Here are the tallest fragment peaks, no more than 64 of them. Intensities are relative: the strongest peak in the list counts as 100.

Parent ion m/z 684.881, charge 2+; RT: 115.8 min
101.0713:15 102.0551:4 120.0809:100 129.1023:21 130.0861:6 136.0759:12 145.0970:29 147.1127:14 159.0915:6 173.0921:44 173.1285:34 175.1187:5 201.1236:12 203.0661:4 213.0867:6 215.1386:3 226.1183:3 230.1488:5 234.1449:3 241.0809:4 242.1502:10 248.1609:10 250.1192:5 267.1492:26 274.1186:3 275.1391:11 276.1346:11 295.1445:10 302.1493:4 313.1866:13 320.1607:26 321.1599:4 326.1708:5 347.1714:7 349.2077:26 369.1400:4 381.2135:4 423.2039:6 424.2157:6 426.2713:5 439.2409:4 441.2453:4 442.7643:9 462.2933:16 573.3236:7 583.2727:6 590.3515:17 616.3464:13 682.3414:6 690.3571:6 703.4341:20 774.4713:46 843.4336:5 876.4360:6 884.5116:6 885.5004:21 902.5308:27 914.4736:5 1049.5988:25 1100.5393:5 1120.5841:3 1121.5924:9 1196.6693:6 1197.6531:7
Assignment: TAFFQALQITTK
Est. probability: 99%
Elemental formula: C64H101N15O18
Calculated mass: 1367.7449 Da
Backbone bonds with an ion: 10 of 11
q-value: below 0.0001
Protein: Large ribosomal subunit protein uL10 (DPMN_073037, A0A9D4HDA6)
Location: 48-59
Neutral mass: 1367.747 Da
Matched peaks:
101.0713,imm Q
120.0809,imm F
129.1023,y1-H2O
130.0861,y1-NH3
145.0970,a2
147.1127,y1
173.0921,b2
215.1386,int. IT
230.1488,y2-H2O
242.1502,int. LQ
248.1609,y2
267.1492,int. FF-CO
276.1346,int. FQ
295.1445,int. FF
302.1493,b3-H2O
313.1866,int. QAL
320.1607,b3
347.1714,int. FQA
349.2077,y3
423.2039,int. FFQ
426.2713,int. ALQI
441.2453,int. QALQ
442.7643,y8-H2O++
462.2933,y4
573.3236,y5-NH3
590.3515,y5
703.4341,y6
774.4713,y7
885.5004,y8-NH3
902.5308,y8
1049.5988,y9
1121.5924,b10
1196.6693,y10

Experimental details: The analysed material came from Dreissena rostriformis bugensis. Sample conditions: material: digestive gland. Cleavage enzyme: trypsin. Mass spectrometer used: Q Exactive HF-X.